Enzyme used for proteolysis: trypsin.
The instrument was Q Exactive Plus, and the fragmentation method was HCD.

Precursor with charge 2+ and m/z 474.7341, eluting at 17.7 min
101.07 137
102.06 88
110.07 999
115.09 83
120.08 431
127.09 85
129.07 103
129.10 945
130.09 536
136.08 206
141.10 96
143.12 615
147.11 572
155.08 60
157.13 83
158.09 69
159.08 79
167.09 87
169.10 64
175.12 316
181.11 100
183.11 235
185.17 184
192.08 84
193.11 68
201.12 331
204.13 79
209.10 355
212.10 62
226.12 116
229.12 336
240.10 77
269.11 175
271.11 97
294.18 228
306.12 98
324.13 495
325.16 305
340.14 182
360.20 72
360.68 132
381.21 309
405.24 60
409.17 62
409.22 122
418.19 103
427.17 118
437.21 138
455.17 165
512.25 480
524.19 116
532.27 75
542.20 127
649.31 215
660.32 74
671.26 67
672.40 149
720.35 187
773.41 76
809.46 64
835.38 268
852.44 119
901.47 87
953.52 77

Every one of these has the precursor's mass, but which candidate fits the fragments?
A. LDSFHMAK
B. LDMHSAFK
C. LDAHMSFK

The peptide is LDAHMSFK (C). Ion matches (b and y): 6 for A, 7 for B and 12 for C.

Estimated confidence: very high
Peaks accounted for: 110.07 imm. H | 129.10 y1-H2O | 147.11 y1 | 130.09 y1-NH3 | 324.13 int(DAH) | 512.25 y4 | 120.08 imm. F | 209.10 int(AH) | 229.12 b2 | 201.12 a2 | 381.21 y3 | 325.16 y5^2+ | 835.38 y7 | 294.18 y2 | 649.31 y5 | 720.35 y6 | 340.14 int(AHM) | 269.11 int(HM) | 455.17 int(DAHM) | 437.21 b4 | 360.68 y6^2+ | 409.22 a4 | 427.17 int(AHMS) | 418.19 y7^2+ | 181.11 int(AH-CO)